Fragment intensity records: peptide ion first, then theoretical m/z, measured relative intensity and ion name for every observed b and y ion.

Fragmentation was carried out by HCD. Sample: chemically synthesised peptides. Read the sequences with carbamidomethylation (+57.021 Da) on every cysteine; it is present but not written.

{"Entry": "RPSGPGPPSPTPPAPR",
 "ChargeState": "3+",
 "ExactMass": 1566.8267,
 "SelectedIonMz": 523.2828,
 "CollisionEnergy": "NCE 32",
 "mz_values": [175.1190, 220.6344, 254.1611, 269.1608, 272.1717, 276.6481, 325.1745, 341.1932, 343.2088, 368.2110, 373.7008, 398.2146, 417.2169, 440.2616, 465.7432, 508.7798, 516.2671, 537.3143, 552.2889, 638.3621, 649.3416, 735.4148, 822.4468, 833.4265, 919.4996, 1031.5269],
 "intensity_values": [2, 3, 4, 64, 3, 8, 34, 1, 2, 6, 16, 5, 8, 30, 3, 7, 4, 81, 100, 12, 9, 43, 12, 39, 26, 8],
 "label": ["y1", "y4 2+", "b2", "y5 2+", "y2", "b6 2+", "b7 2+", "b3", "y3", "y7 2+", "b8 2+", "b4", "b9 2+", "y4", "b10 2+", "y10 2+", "b11 2+", "y5", "b6", "y6", "b7", "y7", "y8", "b9", "y9", "b11"]}

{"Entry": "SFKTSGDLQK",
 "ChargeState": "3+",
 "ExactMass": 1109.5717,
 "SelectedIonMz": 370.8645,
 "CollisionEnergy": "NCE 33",
 "mz_values": [147.1128, 194.6314, 235.1077, 275.1714, 363.2027, 388.2554, 438.7429, 464.2504, 503.2824, 560.3038, 647.3359, 723.3308, 748.3835, 876.4785],
 "intensity_values": [96, 5, 11, 40, 4, 51, 18, 13, 28, 35, 47, 14, 100, 4],
 "label": ["y1", "y3 2+", "b2", "y2", "b3", "y3", "y8 2+", "b4", "y4", "y5", "y6", "b7", "y7", "y8"]}

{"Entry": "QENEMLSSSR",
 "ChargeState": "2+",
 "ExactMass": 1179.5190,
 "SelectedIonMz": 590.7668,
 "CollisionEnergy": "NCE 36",
 "mz_values": [175.1190, 258.1085, 262.1510, 349.1830, 436.2150, 501.1940, 549.2991, 680.3396, 809.3822, 923.4251, 1052.4677],
 "intensity_values": [27, 9, 10, 23, 100, 2, 93, 76, 31, 76, 10],
 "label": ["y1", "b2", "y2", "y3", "y4", "b4", "y5", "y6", "y7", "y8", "y9"]}